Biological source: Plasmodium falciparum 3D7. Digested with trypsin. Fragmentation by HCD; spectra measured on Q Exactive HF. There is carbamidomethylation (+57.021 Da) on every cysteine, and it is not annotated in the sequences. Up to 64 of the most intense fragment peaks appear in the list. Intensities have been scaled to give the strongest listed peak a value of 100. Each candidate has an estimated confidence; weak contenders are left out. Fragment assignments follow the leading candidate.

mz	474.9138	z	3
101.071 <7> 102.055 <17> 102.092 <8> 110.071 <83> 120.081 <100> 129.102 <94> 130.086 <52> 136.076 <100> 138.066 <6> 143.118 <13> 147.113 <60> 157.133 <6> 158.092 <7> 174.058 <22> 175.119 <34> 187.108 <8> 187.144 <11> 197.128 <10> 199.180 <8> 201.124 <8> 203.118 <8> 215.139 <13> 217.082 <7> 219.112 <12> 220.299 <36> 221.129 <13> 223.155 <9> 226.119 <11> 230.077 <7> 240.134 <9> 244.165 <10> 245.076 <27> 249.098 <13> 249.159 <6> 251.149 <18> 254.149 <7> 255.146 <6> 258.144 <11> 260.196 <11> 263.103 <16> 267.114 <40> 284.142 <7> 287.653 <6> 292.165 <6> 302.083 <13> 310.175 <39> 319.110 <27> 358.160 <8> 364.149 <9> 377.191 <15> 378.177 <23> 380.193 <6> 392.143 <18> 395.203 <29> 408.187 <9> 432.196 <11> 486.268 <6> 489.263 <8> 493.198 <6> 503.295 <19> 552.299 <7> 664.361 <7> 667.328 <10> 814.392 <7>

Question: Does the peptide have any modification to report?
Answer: No, none.

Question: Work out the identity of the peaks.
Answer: 102.055 E immonium | 110.071 H immonium | 120.081 F immonium | 129.102 y1-H2O+ | 130.086 y1-NH3+ | 136.076 Y immonium | 147.113 y1+ | 187.144 IT-CO internal | 197.128 IT-H2O internal | 215.139 IT internal | 217.082 DE-CO internal | 223.155 HI-CO internal | 240.134 b2-H2O+ | 245.076 DE internal | 251.149 HI internal | 258.144 b2+ | 263.103 FD internal | 292.165 y2-H2O+ | 310.175 y2+ | 358.160 DEI internal | 364.149 TFD internal | 377.191 b3-H2O+ | 378.177 b3-NH3+ | 380.193 EHI internal | 392.143 FDE internal | 395.203 b3+ | 552.299 y4+ | 667.328 y5+ | 814.392 y6+

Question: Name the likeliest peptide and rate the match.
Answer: KEHITFDEIYK
Estimated probability: 0.99
Not ruled out: -

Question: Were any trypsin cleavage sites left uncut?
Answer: After K1; 1 in total.

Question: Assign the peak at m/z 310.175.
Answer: The ion at m/z 310.175 is y2+, corresponding to the last 2 residues (YK), charge 1+.

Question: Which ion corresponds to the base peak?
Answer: The peak at m/z 136.076 is the ion Y immonium, which here means the immonium ion of tyrosine.

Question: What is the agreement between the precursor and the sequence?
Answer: Theory gives m/z 474.9136; the error is then +0.3 ppm.